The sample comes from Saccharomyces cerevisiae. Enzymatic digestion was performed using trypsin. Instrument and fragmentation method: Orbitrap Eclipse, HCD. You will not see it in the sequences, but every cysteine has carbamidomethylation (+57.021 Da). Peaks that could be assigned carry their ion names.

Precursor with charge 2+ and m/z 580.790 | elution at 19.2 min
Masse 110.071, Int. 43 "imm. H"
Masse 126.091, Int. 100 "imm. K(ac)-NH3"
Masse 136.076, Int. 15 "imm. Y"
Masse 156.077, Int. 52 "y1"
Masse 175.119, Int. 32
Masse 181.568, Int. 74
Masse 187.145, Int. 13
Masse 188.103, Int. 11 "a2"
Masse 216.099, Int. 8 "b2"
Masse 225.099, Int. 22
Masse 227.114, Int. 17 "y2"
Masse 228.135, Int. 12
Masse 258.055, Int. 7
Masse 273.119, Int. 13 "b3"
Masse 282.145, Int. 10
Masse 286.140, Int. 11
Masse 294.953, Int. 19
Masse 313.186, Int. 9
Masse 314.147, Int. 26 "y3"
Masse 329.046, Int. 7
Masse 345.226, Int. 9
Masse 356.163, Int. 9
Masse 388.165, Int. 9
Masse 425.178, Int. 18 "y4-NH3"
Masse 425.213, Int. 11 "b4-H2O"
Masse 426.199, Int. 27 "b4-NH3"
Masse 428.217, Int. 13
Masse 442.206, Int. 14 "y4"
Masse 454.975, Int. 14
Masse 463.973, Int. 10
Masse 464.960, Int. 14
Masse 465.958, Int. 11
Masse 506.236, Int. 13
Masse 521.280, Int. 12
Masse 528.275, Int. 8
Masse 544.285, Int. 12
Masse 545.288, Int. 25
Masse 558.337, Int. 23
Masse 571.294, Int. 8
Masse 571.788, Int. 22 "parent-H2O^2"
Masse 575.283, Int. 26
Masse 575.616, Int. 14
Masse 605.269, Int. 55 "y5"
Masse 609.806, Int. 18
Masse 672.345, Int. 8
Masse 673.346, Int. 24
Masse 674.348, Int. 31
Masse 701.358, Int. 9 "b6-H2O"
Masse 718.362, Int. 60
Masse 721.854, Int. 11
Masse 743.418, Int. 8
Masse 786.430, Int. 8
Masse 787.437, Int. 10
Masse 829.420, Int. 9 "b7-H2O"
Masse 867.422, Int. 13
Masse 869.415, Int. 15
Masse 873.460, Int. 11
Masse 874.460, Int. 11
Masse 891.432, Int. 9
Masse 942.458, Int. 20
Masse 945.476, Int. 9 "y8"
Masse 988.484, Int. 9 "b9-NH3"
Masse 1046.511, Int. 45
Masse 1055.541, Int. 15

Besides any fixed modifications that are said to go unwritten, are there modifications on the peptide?
Yes. What should be reported: acetylation on K4.

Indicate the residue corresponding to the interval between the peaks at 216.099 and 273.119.
Gap of 57.020 observed, consistent with residue mass 57.021 for glycine (G).

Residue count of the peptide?
The peptide has 10 residues.

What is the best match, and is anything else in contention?
1) QSGK(+42.01)IYQSAH (confidence 0.99)

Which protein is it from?
Long-chain-fatty-acid--CoA ligase 1 (FAA1, P30624), residues 213 to 222.

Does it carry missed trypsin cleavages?
No.